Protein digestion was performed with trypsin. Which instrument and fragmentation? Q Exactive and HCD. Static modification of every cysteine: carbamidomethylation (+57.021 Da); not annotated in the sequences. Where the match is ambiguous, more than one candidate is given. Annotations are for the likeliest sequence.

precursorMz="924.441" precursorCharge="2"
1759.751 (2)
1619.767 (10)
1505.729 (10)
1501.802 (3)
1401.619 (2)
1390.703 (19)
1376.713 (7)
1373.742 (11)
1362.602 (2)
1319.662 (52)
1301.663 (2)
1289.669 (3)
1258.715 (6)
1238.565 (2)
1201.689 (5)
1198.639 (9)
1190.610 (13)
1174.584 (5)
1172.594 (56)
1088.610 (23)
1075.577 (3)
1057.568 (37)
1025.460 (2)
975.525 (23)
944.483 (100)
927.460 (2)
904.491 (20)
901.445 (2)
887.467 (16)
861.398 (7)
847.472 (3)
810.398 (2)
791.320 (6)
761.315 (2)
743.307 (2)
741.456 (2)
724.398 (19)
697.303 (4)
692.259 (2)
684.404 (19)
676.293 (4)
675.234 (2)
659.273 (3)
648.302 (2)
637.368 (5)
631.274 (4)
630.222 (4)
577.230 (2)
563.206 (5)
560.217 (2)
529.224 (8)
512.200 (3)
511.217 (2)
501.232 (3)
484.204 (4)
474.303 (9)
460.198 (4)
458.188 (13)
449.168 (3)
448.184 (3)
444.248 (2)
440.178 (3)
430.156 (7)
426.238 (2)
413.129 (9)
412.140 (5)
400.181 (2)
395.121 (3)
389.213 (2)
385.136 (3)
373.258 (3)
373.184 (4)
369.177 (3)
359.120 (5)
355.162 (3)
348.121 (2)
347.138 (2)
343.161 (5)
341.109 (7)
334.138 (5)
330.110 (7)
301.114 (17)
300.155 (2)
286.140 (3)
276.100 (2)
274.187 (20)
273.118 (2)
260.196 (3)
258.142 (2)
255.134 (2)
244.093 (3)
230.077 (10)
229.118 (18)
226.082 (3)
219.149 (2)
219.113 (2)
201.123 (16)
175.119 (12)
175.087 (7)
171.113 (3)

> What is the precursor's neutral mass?
That works out to 1846.867 Da: (m/z − 1.00728) × 2.

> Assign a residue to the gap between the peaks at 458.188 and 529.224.
The separation is 71.036, consistent with alanine (A) at residue mass 71.037.

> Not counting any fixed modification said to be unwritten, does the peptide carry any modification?
The answer is no.

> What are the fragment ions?
175.12 (y1 +R), 274.19 (y2 +V), 373.26 (y3 +V), 474.30 (y4 +T), 637.37 (y5 +Y), 724.40 (y6 +S), 887.47 (y7 +Y), 944.48 (y8 +G), 1057.57 (y9 +I), 1172.59 (y10 +D), 1319.66 (y11 +F), 1390.70 (y12 +A), 1505.73 (y13 +D), 1619.77 (y14 +N), 229.12 (b2 +VE), 343.16 (b3 +N), 458.19 (b4 +D), 529.22 (b5 +A), 676.29 (b6 +F), 791.32 (b7 +D), 927.46 (y8-NH3), 1301.66 (y11-H2O), 440.18 (b4-H2O), 511.22 (b5-H2O), 512.20 (b5-NH3), 659.27 (b6-NH3), 201.12 (a2), 501.23 (a5), 648.30 (a6), 171.11 (internal-IG), 219.11 (internal-AF), 226.08 (internal-EN-H2O), 230.08 (internal-ND), 244.09 (internal-EN), 286.14 (internal-DIG), 301.11 (internal-NDA), 334.14 (internal-DAF), 341.11 (internal-END-H2O), 359.12 (internal-END), 430.16 (internal-ENDA), 448.18 (internal-NDAF), 449.17 (internal-DAFD)

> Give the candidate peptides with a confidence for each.
VENDAFDIGYSYTVVR
Reliability: very strong, 99%

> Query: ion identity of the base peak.
m/z 944.483, ion y8, the last 8 residues (GYSYTVVR), charge 1+.